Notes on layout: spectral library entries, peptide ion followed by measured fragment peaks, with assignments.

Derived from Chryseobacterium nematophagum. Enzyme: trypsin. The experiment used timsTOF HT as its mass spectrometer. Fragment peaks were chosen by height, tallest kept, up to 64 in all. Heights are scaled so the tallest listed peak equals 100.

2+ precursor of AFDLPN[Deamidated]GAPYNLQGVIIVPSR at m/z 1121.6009
334.139, 23 <b3>
341.140, 2
341.148, 5 <int(PN[Deamidated]GA)>
342.109, 3
359.196, 12
359.203, 87 <y3>
419.220, 3
419.232, 8
447.224, 15 <b4>
458.272, 48 <y4>
571.340, 3
571.356, 25 <y5>
600.275, 3
600.335, 3
628.277, 8
656.266, 14
659.302, 7 <b6>
674.280, 6
680.443, 5
684.440, 42 <y6>
685.468, 3
728.421, 3 <y13++>
728.926, 7
759.362, 7
759.371, 7 <a8>
769.355, 12 <b8-H2O>
783.504, 3 <y7>
784.522, 3
787.363, 100 <b8>
790.409, 3
828.385, 3
840.529, 16 <y8>
889.488, 8 <y17-H2O++>
959.506, 3
968.572, 3
968.591, 13 <y9>
1047.469, 3 <b10>
1055.495, 3
1081.673, 6 <y10>
1103.510, 4
1112.592, 15 <p-H2O++>
1113.529, 3
1195.704, 4 <y11>
1274.606, 8 <b12>
1402.662, 3 <b13>
1430.646, 13
1455.821, 49 <y13>
1457.862, 3
1526.851, 3
1526.883, 3
1558.762, 6 <b15>
1795.970, 94 <y17>
1863.846, 4
1909.058, 18 <y18>
2025.084, 5
2167.075, 3
2207.170, 4
2223.090, 5
2224.167, 28
2228.010, 3
2241.070, 51
2241.096, 18
2244.186, 92
2245.067, 21
P(correct): 98%

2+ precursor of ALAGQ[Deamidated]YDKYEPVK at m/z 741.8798
343.234, 6 <y3>
343.242, 1
399.685, 1
424.219, 1 <b5-H2O>
442.232, 3 <b5>
454.287, 1
536.202, 2
577.291, 2
585.789, 1 <y9++>
586.287, 2
601.936, 1
605.302, 1
614.301, 10 <y10++>
619.796, 2
632.321, 2
638.301, 2
640.854, 1
641.312, 3 <y11-NH3++>
641.327, 1
646.290, 3
650.305, 3
650.845, 2
664.299, 1
699.290, 2
720.305, 1
723.862, 1
728.875, 1
733.368, 1 <p-NH3++>
734.374, 2
743.494, 2
763.417, 2
763.435, 6 <y6>
798.362, 1
827.350, 2
848.415, 1 <b8>
860.458, 1 <y7-H2O>
878.445, 2
878.468, 8 <y7>
885.360, 2
885.383, 1
938.420, 1
956.397, 8
956.409, 3
982.430, 1
1011.479, 1 <b9>
1012.476, 2
1041.508, 4
1041.531, 3 <y8>
1042.531, 5
1082.493, 1
1140.510, 7
1140.521, 5 <b10>
1170.564, 4 <y9>
1171.553, 1
1227.565, 3
1227.588, 7 <y10>
1298.628, 12 <y11>
1298.632, 33
1298.657, 3
1299.606, 1
1336.639, 2 <b12>
1411.710, 11 <y12>
1464.746, 2
1482.751, 100 <p>
P(correct): 99%